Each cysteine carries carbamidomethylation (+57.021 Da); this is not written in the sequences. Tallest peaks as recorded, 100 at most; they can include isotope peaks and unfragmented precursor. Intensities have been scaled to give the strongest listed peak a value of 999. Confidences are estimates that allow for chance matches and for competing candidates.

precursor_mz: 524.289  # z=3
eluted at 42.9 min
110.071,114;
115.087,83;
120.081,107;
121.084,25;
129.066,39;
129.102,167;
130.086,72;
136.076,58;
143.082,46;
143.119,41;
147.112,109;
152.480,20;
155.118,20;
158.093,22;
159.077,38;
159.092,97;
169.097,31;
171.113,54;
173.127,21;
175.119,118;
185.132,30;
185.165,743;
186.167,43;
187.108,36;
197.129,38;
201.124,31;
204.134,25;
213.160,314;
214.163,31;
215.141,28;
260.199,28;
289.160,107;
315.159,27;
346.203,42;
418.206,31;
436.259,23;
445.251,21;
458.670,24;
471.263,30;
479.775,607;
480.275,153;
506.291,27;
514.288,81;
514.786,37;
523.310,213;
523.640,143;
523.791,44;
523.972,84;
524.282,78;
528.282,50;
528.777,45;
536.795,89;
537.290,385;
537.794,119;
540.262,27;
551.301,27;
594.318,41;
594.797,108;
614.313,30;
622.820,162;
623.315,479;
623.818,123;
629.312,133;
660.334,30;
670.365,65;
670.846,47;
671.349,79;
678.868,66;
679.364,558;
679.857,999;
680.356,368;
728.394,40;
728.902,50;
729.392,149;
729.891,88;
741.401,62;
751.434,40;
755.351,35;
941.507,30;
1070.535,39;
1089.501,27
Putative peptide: LVLGDN[Deamidated]SLAIRENR
Estimated confidence: 0.99
Modified residues: deamidation on N6 | Theoretical neutral mass: 1569.8475 Da | Bond coverage: 10 of 13 | Protein match: Aspartate aminotransferase, cytoplasmic (Got1, P05201) | Location: 87-100 | Species: Mus musculus | Neutral mass: 1569.845 Da | Stretches of unproven order: L8-R11
Fragment assignments: 679.857 is y_12++; 185.165 is a_2; 479.775 is y_8++; 623.315 is y_11++; 537.290 is y_9++; 680.356 is y_12++ M+1; 213.160 is b_2; 480.275 is y_8++ M+1; 729.392 is y_13++; 623.818 is y_11++ M+1; 537.794 is y_9++ M+1; 175.119 is y_1; 594.797 is y_10++; 289.160 is y_2; 729.891 is y_13++ M+1; 671.349 is y_12-NH3++; 670.365 is y_5-NH3; 741.401 is y_6-NH3; 171.113 is int. LG; 528.282 is y_9-H2O++; 670.846 is y_12-H2O++; 528.777 is y_9-NH3++; 186.167 is a_2 M+1; 143.119 is int. LG-CO; 214.163 is b_2 M+1; 201.124 is int. SL; 418.206 is y_3; 471.263 is y_8-NH3++; 614.313 is y_11-H2O++; 941.507 is y_8-NH3; 436.259 is y_7++; 158.093 is y_1-NH3; 173.127 is int. SL-CO

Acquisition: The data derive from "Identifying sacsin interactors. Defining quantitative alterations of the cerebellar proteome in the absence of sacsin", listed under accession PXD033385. Species in the dataset: Homo sapiens and Mus musculus. Conditions of this sample: strain: C57BL/6; material: cerebellum; genotype: wild type; extract: whole tissue lysate (8 M urea); method: Orbitrap Exploris 480. Proteins were digested with trypsin. The experiment used HCD for fragmentation.